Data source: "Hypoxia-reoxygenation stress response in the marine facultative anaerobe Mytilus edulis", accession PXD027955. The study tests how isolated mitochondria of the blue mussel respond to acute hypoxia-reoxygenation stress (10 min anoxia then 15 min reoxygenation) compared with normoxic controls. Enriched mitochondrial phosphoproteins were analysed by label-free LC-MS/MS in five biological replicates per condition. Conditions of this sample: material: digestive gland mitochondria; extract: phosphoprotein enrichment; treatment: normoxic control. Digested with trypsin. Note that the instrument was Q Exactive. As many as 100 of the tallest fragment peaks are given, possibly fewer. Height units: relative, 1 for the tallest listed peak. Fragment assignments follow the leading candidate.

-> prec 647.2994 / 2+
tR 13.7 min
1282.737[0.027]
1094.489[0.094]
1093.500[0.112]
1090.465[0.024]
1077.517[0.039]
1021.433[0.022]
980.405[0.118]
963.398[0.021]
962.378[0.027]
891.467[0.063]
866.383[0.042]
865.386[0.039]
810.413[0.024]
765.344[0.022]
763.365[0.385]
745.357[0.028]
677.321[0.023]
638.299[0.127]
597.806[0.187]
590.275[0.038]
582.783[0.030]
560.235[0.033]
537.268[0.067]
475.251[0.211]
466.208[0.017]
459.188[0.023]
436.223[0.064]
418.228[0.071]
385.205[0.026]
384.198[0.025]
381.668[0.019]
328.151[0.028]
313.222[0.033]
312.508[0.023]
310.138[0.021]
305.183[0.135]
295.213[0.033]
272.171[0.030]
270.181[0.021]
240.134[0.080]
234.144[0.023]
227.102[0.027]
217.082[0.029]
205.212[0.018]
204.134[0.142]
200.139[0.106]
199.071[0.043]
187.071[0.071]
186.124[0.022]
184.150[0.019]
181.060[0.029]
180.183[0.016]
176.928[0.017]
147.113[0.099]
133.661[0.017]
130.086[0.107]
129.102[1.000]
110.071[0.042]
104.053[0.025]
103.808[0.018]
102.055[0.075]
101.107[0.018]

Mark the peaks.
147.113 y1 +K, 204.134 y2 +G, 305.183 y3 +T, 436.223 y4 +M, 537.268 y5 +T, 763.365 y7 +PE, 891.467 y8 +K, 1077.517 y10 +GE, 582.783 y11^2 +S, 217.082 b2 +ES, 1090.465 b10, 129.102 y1-H2O, 130.086 y1-NH3, 186.124 y2-H2O, 745.357 y7-H2O, 199.071 b2-H2O, 102.055 a1, 638.299 prec-H2O^2, 310.138 PET-H2O internal, 328.151 PET internal, 459.188 PETM internal, 560.235 PETMT internal, 101.107 imm. K, 104.053 imm. M

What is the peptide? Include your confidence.
ESGEKPETMTGK
Assignment confidence: 90%
Runners-up: -

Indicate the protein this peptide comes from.
HM13 (MEDL_18272, A0A8S3RFK2), residues 64 to 75.

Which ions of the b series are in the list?
b2 and b10.

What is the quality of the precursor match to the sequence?
From the calculated m/z, 647.3032, an error of -5.9 ppm follows.